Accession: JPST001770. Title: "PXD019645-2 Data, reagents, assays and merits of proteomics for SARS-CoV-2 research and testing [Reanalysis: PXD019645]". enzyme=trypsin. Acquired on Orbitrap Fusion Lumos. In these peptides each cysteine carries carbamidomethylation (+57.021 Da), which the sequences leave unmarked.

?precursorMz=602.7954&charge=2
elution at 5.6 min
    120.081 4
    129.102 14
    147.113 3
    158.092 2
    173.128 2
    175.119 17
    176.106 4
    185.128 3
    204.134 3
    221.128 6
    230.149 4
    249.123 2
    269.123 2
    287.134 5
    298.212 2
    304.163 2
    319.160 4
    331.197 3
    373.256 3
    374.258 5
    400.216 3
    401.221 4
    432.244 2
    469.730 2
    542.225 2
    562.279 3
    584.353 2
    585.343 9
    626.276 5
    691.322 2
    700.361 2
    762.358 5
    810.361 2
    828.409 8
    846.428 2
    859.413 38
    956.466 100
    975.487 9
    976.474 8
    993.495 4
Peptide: FTPPAESGSPSK (very strong)
Monoisotopic mass: 1203.5772 Da; Matched intensity: 61%; Backbone bonds with an ion: 7 of 11; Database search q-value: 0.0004; Order not fixed by the main ion series: F1-T2, S7-S9, P10-S11
Ion assignments: immonium F 120.08; y1-H2O 129.10; y1 147.11; a2 221.13; b2 249.12; y3 331.20; y4-H2O 400.22; y10-H2O^2 469.73; y6 562.28; y7 691.32; y8 762.36; y9 859.41; y10 956.47